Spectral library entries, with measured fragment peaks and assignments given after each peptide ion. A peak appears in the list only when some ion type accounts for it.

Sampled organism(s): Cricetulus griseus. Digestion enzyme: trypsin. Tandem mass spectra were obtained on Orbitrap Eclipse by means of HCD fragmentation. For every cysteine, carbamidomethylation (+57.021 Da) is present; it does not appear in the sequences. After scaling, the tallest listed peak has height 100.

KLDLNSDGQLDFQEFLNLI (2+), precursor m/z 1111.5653
341.218 : 27 y(3)-H2O
342.203 : 26 y(3)-NH3
357.214 : 21 b(3)
477.234 : 20 b(9)-H2O²⁺
600.300 : 24 b(11)²⁺
737.869 : 26 b(13)²⁺
786.393 : 36 b(7)
793.375 : 27 b(14)-H2O²⁺
793.870 : 34 b(14)-NH3²⁺
802.379 : 63 b(14)²⁺
866.916 : 22 b(15)-H2O²⁺
867.415 : 26 b(15)-NH3²⁺
875.912 : 29 b(15)²⁺
971.461 : 45 b(9)
1046.009 : 40 b(18)²⁺
1084.550 : 39 b(10)
1199.576 : 100 b(11)
1346.659 : 56 b(12)
1474.714 : 44 b(13)
1603.745 : 41 b(14)
1750.829 : 37 b(15)
Probability correct: 99%

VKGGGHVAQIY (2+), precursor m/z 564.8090
136.075 : 42 imm Y
182.081 : 34 y(1)
228.171 : 15 b(2)
295.166 : 31 y(2)
309.129 : 7 int GGGH
405.212 : 7 y(3)-H2O
417.731 : 100 b(9)²⁺
474.275 : 25 b(10)²⁺
515.279 : 12 y(10)²⁺
536.291 : 19 b(6)
556.292 : 16 prec-NH3²⁺
635.351 : 19 b(7)
706.403 : 21 b(8)
787.407 : 13 y(7)
817.421 : 7 b(9)-NH3
834.453 : 63 b(9)
901.446 : 32 y(9)
947.553 : 8 b(10)
Probability correct: 99%

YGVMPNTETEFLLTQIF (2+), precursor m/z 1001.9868
166.086 : 30 y(1)
221.092 : 34 b(2)
279.169 : 50 y(2)
320.159 : 86 b(3)
343.197 : 50 int LTQ
451.203 : 42 b(4)
1122.475 : 72 b(10)
1269.545 : 100 b(11)
1382.620 : 58 b(12)
1383.632 : 60 b(12) 13C
Probability correct: 99%

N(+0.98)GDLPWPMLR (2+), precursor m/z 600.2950
145.061 : 2 a(2)
159.091 : 2 imm W
173.056 : 8 b(2)
175.118 : 5 y(1)
256.144 : 7 int PW-CO
270.071 : 2 b(3)-H2O
284.138 : 9 int PW
288.082 : 62 b(3)
288.201 : 2 y(2)
373.169 : 11 a(4)
400.217 : 13 y(6)²⁺
401.165 : 7 b(4)
419.243 : 2 y(3)
456.760 : 2 y(7)²⁺
498.216 : 2 b(5)
499.273 : 3 y(4)-NH3
516.294 : 34 y(4)
685.337 : 1 y(5)-NH3
702.370 : 8 y(5)
782.401 : 1 y(6)-NH3
799.425 : 100 y(6)
912.504 : 2 y(7)
1027.529 : 2 y(8)
Probability correct: 98%

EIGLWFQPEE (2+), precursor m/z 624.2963
130.050 : 9 y(1)-H2O
148.060 : 18 y(1)
159.091 : 24 imm W
199.108 : 27 int PE-CO
215.139 : 22 a(2)
225.124 : 5 b(2)-H2O
227.102 : 63 int PE
243.134 : 7 b(2)
259.092 : 34 y(2)-H2O
276.135 : 8 int FQ
277.102 : 7 y(2)
300.156 : 13 b(3)
306.162 : 8 int WF-CO
334.155 : 13 int WF
356.145 : 14 y(3)-H2O
357.192 : 8 int GLW
374.154 : 100 y(3)
395.228 : 10 b(4)-H2O
462.212 : 7 int WFQ
484.203 : 9 y(4)-H2O
502.215 : 5 y(4)
571.319 : 6 a(5)
581.308 : 17 b(5)-H2O
599.313 : 11 b(5)
728.380 : 6 b(6)-H2O
746.383 : 11 b(6)
Probability correct: 99%